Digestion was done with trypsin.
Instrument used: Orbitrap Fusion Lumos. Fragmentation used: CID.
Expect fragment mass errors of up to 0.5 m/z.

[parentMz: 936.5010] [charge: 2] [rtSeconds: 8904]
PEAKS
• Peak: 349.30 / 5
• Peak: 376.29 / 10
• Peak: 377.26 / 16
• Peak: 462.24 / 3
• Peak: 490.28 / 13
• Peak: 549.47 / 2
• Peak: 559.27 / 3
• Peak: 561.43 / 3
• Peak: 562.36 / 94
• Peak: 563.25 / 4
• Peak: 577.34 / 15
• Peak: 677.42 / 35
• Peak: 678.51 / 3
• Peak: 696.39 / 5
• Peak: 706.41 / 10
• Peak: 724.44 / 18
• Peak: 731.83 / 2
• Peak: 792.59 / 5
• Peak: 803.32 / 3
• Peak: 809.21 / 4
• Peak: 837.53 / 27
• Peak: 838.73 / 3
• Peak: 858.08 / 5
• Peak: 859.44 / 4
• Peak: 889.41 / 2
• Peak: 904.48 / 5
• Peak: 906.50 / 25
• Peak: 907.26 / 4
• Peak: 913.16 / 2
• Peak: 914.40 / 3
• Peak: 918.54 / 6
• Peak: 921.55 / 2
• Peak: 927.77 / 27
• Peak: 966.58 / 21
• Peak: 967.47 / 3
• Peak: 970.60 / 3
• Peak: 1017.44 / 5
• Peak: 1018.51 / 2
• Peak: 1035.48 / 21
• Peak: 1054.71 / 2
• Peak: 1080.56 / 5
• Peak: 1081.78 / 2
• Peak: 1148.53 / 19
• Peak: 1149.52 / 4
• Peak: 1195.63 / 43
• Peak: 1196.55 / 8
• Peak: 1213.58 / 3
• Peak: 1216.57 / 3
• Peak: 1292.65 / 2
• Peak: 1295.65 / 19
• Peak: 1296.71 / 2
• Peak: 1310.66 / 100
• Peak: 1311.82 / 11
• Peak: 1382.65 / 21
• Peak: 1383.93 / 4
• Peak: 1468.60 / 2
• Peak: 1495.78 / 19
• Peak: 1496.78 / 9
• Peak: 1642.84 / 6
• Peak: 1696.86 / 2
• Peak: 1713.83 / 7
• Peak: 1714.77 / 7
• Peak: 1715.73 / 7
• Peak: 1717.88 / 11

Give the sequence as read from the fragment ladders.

Taking the precursor at m/z 936.5010 with its charge of 2+, we get a neutral mass of 1870.987 Da.

y-ion series, C-terminus onward, starting at 19.018 (water plus a proton):
y1 376.29: +357.27 = K(+229.16)
y2 562.36: +186.07 = W
y3 677.42: +115.06 = D
y5 906.50: +229.08 = a gap that may be D + N, or Q + T (this step gives no order)
y6 1035.48: +128.98 = E
y7 1148.53: +113.05 = L/I
y8 1295.65: +147.12 = F
y9 1382.65: +87.00 = S
y10 1495.78: +113.13 = L/I
The last y ion falls 376.21 short of MH+, which corresponds to F with the terminal +229.16

b series, read from the N-terminus, starting from a proton (1.007):
b1 377.26: +376.25 = F with the terminal +229.16
b2 490.28: +113.02 = L/I
b3 577.34: +87.06 = S
b4 724.44: +147.10 = F
b5 837.53: +113.09 = L/I
b6 966.58: +129.05 = E
b7 1080.56: +113.98 = N
b8 1195.63: +115.07 = D
b9 1310.66: +115.03 = D
b10 1496.78: +186.12 = W
The last b ion falls 357.20 short of MH+ minus water, which corresponds to K(+229.16)

The sequence assigned to this spectrum is [TMT6plex]-FLSFLENDDWK[TMT6plex], and its computed mass is 1870.987 Da. The masses do not tell L from I, so that choice is not read from the ladders.

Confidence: firm, 99%
Peak assignments: b9 1310.66 | y2 562.36 | b8 1195.63 | y3 677.42 | parent-H2O++ 927.77 | b5 837.53 | y5 906.50 | b6 966.58 | y9 1382.65 | y6 1035.48 | y10 1495.78 | y7 1148.53 | y8 1295.65 | b4 724.44 | b1 377.26 | b3 577.34 | b2 490.28 | b9 M+1 1311.82 | b4-H2O 706.41 | y1 376.29 | b10 1496.78 | b8 M+1 1196.55 | a4 696.39 | y6-H2O 1017.44 | a1 349.30 | b7 1080.56 | y2 M+1 563.25 | y7 M+1 1149.52 | b6 M+1 967.47 | a2 462.24 | y3 M+1 678.51 | b5 M+1 838.73 | b3-H2O 559.27 | a3 549.47 | y8 M+1 1296.71 | b9-H2O 1292.65 | y5-NH3 889.41